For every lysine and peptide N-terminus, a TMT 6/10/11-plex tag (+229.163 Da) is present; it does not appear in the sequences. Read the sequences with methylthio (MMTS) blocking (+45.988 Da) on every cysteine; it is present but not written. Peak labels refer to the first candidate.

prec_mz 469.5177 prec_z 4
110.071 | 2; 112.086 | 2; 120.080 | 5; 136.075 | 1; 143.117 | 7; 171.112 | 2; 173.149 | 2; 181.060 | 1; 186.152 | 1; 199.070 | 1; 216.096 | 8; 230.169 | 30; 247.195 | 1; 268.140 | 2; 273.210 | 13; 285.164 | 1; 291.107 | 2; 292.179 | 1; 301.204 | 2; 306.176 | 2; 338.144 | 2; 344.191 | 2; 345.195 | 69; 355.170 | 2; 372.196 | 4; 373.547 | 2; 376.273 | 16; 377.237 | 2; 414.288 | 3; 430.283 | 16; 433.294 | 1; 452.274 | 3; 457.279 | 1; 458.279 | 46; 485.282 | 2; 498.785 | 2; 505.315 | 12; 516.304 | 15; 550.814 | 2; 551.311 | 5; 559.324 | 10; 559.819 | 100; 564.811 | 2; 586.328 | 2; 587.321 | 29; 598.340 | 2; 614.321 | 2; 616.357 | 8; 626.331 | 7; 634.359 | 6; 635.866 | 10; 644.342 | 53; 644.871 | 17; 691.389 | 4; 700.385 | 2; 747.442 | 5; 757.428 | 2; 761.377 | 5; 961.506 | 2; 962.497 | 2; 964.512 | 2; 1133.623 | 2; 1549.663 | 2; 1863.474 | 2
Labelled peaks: y1 (376.273), y2 (505.315), y3 (634.359), y4 (747.442), y5^2 (452.274), y6^2 (516.304), y7^2 (559.819), y7^3 (373.547), y8^2 (616.357), y9^2 (644.871), b1 (345.195), b2 (458.279), b3 (587.321), b4 (644.342), b5 (757.428), b8^2 (564.811), y7-H2O^2 (550.814), y7-NH3^2 (551.311), y9-H2O^2 (635.866), y10-H2O^2 (700.385), b4-H2O (626.331), a2 (430.283), a3 (559.324), internal GL-CO (143.117), internal GL (171.112), internal SQ (216.096), internal QR (285.164), internal SQR (372.196), internal LSQR (485.282), Imm-R-NH3 (112.086), tag ion (230.169)
Rank 1: DLEGLSQRLEEK
P(correct): 99%
Theoretical neutral mass: 1874.0515 Da
Bond coverage: 11 of 11
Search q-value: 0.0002
Measured neutral mass: 1874.042 Da

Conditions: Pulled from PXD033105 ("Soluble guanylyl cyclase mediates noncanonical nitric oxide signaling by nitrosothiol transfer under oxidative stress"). Organisms in this study: Mus musculus and Rattus norvegicus. enzyme=trypsin. Instrument = Q Exactive HF.